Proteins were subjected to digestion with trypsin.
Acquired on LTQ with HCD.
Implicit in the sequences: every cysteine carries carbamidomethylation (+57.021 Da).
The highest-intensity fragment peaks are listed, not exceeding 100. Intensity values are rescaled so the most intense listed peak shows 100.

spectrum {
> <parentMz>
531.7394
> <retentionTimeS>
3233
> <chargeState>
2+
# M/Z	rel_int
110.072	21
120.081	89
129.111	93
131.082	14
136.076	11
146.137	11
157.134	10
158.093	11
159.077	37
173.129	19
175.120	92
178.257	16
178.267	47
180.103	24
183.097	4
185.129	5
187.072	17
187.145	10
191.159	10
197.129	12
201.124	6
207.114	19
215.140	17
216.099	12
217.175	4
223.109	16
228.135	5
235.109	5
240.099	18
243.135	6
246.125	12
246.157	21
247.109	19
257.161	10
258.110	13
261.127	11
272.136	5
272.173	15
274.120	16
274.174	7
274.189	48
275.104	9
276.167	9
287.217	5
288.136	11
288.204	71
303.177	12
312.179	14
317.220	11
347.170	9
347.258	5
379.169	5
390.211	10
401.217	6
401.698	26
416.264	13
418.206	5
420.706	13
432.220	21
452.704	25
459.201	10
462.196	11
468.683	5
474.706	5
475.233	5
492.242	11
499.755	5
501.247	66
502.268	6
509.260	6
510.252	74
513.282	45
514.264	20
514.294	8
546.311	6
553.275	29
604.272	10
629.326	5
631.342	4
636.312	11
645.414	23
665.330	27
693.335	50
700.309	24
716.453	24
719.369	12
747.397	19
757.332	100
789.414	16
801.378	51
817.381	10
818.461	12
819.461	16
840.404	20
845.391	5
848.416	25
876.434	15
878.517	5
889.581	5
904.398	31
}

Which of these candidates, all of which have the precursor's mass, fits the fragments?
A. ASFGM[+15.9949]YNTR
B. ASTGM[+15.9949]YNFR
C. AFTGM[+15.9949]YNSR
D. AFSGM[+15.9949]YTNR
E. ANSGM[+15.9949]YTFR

The peptide is ASFGM[+15.9949]YNTR (A).

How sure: almost certain, 99%
Assigned peaks:
y6 757.332
y1 175.120
imm(F) 120.081
y6-CH4SO 693.335
b2 159.077
y7 904.398
y4 553.275
y7++ 452.704
y5 700.309
y7-CH4SO 840.404
a2 131.082
y7-CH4SO++ 420.706
imm(Y) 136.076
y5-CH4SO 636.312
y1-NH3 158.093
b3-H2O 288.136
y3 390.211
y6-CH4SO++ 347.170
y2 276.167
y6++ 379.169